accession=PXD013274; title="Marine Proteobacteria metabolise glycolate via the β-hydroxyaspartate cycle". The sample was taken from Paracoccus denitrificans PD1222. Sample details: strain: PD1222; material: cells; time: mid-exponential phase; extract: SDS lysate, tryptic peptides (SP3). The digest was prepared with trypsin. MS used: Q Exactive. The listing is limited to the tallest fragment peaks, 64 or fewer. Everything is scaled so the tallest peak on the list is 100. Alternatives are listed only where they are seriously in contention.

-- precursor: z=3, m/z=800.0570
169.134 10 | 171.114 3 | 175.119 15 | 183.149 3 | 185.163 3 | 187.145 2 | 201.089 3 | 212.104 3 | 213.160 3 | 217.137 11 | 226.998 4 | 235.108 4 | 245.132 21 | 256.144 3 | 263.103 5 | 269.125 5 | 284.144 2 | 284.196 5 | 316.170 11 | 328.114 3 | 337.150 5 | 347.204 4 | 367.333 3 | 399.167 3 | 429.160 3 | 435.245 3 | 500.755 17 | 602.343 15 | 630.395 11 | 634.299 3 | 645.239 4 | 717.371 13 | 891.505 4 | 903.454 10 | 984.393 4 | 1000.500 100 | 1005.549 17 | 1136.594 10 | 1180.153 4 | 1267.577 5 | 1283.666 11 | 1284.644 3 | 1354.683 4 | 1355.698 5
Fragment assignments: 1000.500 y7; 500.755 y7²⁺; 602.343 y4; 175.119 y1; 717.371 y5; 903.454 y6; 1267.577 b13-H2O; 284.196 b3; 645.239 internal PDDTTD; 429.160 internal PDDT; 171.114 b2; 328.114 internal PDD; 399.167 internal PWD
Shortlist:
* LGLPDDTTDAGQTLPWDWQLR	90%
Modifications: none; Precursor error: -4.5 ppm; Matched intensity: 51%; Bond coverage: 7 of 20; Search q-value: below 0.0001; Protein: Transcriptional regulator AbiEi antitoxin N-terminal domain-containing protein (Pden_1965, A1B3G3); Protein positions: 142-162
Probably mixed in: LMAFMNNFGLITAR (2+), giving 245.132 b2; 316.170 b3; 347.204 y3; 630.395 y6; 891.505 y8; 1005.549 y9; 1136.594 y10; 1283.666 y11